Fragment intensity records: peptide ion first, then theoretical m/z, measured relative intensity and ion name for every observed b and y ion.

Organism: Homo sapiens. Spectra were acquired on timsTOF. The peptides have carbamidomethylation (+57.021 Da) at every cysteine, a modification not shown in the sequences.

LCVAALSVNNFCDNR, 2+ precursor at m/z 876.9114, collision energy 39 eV
<pre>
274.122 / 52 b_2
373.190 / 31 b_3
444.228 / 44 b_4
515.265 / 79 b_5
628.349 / 81 b_6
715.381 / 56 b_7
939.374 / 100 y_7
1038.442 / 52 y_8
1125.474 / 60 y_9
1238.558 / 29 y_10
</pre>

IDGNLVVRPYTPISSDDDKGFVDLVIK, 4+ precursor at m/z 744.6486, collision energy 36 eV
<pre>
229.118 / 29 b_2
260.197 / 73 y_2
286.140 / 23 b_3
359.265 / 33 y_3
400.183 / 28 b_4
472.349 / 72 y_4
509.818 / 63 y_9²⁺
513.267 / 29 b_5
567.332 / 71 y_10²⁺
587.376 / 15 y_5
612.335 / 8 b_6
614.838 / 33 b_11²⁺
624.845 / 33 y_11²⁺
682.359 / 39 y_12²⁺
686.445 / 20 y_6
711.404 / 61 b_7
725.875 / 36 y_13²⁺
769.391 / 95 y_14²⁺
825.933 / 28 y_15²⁺
833.513 / 24 y_7
867.505 / 21 b_8
874.459 / 100 y_16²⁺
890.535 / 67 y_8
924.983 / 46 y_17²⁺
1006.515 / 36 y_18²⁺
1018.630 / 22 y_9
1055.041 / 17 y_19²⁺
1127.621 / 32 b_10
1133.656 / 26 y_10
1145.571 / 16 b_21²⁺
1182.626 / 15 y_21²⁺
1195.105 / 21 b_22²⁺
1228.668 / 21 b_11
1248.683 / 15 y_11
1252.619 / 28 b_23²⁺
1325.721 / 13 b_12
1345.724 / 17 y_24²⁺
1537.774 / 17 y_14
</pre>

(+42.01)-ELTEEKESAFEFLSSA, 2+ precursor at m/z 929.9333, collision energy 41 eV
<pre>
264.119 / 25 y_3
285.145 / 56 b_2
377.203 / 90 y_4
386.192 / 83 b_3
524.271 / 100 y_5
644.277 / 42 b_5
653.314 / 43 y_6
800.383 / 56 y_7
901.415 / 29 b_7
988.447 / 55 b_8
1059.484 / 33 b_9
1087.494 / 64 y_10
1206.552 / 49 b_10
1215.589 / 34 y_11
1335.595 / 25 b_11
1344.632 / 33 y_12
1473.674 / 61 y_13
1482.663 / 55 b_12
</pre>

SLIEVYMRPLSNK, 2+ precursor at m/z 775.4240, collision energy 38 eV
<pre>
201.123 / 25 b_2
314.207 / 39 b_3
348.188 / 41 y_3
443.250 / 38 b_4
461.272 / 14 y_4
542.318 / 52 b_5
558.325 / 56 y_5
705.382 / 18 b_6
714.426 / 36 y_6
836.422 / 47 b_7
845.466 / 41 y_7
992.523 / 27 b_8
1008.530 / 100 y_8
1107.598 / 22 y_9
1202.660 / 13 b_10
1236.641 / 36 y_10
1289.692 / 22 b_11
1349.725 / 28 y_11
1403.735 / 16 b_12
</pre>

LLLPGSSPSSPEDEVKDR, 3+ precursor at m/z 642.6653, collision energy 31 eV
<pre>
227.175 / 69 b_2
340.259 / 52 b_3
418.241 / 31 y_3
494.241 / 44 y_8²⁺
517.309 / 35 y_4
537.757 / 45 y_9²⁺
581.273 / 56 y_10²⁺
581.366 / 31 b_6
629.799 / 71 y_11²⁺
646.352 / 46 y_5
673.315 / 58 y_12²⁺
716.831 / 55 y_13²⁺
745.342 / 63 y_14²⁺
761.379 / 52 y_6
793.868 / 100 y_15²⁺
850.410 / 53 y_16²⁺
890.421 / 27 y_7
906.952 / 88 y_17²⁺
987.474 / 39 y_8
1074.506 / 33 y_9
1258.591 / 26 y_11
1345.623 / 29 y_12
</pre>